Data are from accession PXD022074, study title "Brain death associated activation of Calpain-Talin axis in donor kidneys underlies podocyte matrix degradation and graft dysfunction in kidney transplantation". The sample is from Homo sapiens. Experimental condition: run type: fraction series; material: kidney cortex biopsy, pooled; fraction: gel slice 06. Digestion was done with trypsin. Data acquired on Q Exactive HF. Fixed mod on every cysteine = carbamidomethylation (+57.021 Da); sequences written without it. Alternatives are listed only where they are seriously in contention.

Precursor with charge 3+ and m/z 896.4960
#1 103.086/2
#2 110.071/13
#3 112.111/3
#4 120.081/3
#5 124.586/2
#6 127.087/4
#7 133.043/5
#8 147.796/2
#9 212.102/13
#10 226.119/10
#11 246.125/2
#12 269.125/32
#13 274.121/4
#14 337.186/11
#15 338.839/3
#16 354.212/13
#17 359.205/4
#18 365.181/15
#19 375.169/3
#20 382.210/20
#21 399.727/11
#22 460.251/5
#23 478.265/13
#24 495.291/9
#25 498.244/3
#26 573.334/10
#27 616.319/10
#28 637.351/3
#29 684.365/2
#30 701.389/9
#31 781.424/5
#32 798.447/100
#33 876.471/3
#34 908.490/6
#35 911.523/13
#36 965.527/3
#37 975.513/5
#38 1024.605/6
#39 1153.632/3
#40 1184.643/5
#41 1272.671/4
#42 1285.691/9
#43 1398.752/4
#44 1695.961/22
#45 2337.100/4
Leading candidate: [Delta:H(2)C(2)]-QGGLLVNFHPSILTCLLPQLTSPR
Estimated confidence: very likely, 90%
Mods: an acetaldehyde adduct on the N-terminus | Calculated monoisotopic mass: 2686.4629 Da | Error: +1.2 ppm | Intensity explained: 89% | Bonds covered: 15 of 23 | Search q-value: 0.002 | Species: Homo sapiens | Observed mass: 2686.466 Da | Stretches of unproven order: Q1-G2, V6-H9, P10-I12, S22-R24
Fragment matches:
| m/z | ion |
|---|---|
| 359.205 | y3 +SPR |
| 460.251 | y4 +T |
| 573.334 | y5 +L |
| 701.389 | y6 +Q |
| 798.447 | y7 +P |
| 399.727 | y7²⁺ |
| 911.523 | y8 +L |
| 1024.605 | y9 +L |
| 1184.643 | y10 +C |
| 1285.691 | y11 +T |
| 1398.752 | y12 +L |
| 1695.961 | y15 +PSI |
| 1153.632 | y20²⁺ |
| 212.102 | b2 +[Delta:H(2)C(2)]-QG |
| 269.125 | b3 +G |
| 382.210 | b4 +L |
| 495.291 | b5 +L |
| 684.365 | y6-NH3 |
| 781.424 | y7-NH3 |
| 908.490 | y16-NH3²⁺ |
| 365.181 | b4-NH3 |
| 478.265 | b5-NH3 |
| 975.513 | b9-NH3 |
| 1272.671 | b12-NH3 |
| 127.087 | a1 |
| 354.212 | a4 |
| 226.119 | internal-PQ |
| 246.125 | internal-CL-CO |
| 274.121 | internal-CL |
| 375.169 | internal-LTC |
| 498.244 | internal-VNFH |
| 110.071 | Imm-H |
| 120.081 | Imm-F |
| 133.043 | Imm-C(cam) |